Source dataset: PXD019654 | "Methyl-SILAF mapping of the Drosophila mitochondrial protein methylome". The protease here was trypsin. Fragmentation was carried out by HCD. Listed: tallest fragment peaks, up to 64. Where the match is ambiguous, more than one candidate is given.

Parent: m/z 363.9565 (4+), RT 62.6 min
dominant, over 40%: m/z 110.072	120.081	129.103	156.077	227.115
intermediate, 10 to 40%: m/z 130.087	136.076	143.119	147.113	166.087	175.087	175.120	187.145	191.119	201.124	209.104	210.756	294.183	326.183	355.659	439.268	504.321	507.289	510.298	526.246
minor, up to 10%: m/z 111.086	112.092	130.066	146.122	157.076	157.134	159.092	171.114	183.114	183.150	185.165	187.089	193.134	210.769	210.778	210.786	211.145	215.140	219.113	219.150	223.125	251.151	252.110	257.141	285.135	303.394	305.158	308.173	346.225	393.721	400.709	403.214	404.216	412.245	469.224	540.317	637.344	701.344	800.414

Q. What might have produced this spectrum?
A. VM[Oxidation]RPGKDITLVAH
P(correct): 0.98
Competing matches: none found

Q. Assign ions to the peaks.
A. 156.077 y1, 227.115 y2, 326.183 y3, 439.268 y4, 540.317 y5, 403.214 b3, 800.414 b7, 400.709 b7²⁺, 209.104 y2-H2O, 308.173 y3-H2O, 183.114 b2-CH4SO, 110.072 imm H